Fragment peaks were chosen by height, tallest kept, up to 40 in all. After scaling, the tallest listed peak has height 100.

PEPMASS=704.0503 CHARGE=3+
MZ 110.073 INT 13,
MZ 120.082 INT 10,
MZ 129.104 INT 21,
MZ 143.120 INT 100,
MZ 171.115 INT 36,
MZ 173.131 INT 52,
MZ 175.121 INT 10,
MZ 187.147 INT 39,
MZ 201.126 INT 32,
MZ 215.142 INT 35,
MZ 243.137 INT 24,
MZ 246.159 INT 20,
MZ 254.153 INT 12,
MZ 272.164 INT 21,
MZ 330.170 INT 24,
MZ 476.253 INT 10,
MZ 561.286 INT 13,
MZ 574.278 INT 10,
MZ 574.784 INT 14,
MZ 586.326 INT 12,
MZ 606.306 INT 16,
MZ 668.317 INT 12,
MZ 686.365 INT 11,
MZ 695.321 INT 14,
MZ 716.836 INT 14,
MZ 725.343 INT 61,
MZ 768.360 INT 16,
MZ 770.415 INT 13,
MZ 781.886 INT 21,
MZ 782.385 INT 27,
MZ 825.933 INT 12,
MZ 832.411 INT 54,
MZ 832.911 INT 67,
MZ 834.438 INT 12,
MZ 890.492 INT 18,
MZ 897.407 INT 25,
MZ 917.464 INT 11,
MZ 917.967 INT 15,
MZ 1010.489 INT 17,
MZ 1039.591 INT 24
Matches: no peptide assigned
Measured neutral mass: 2109.129 Da

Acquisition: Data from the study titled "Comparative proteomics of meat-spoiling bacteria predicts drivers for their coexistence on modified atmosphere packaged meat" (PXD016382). Sample details: material: bacterial cells; medium: meat simulation medium; time: exponential growth phase. Proteolysis: trypsin. Setup: Q Exactive HF-X, HCD.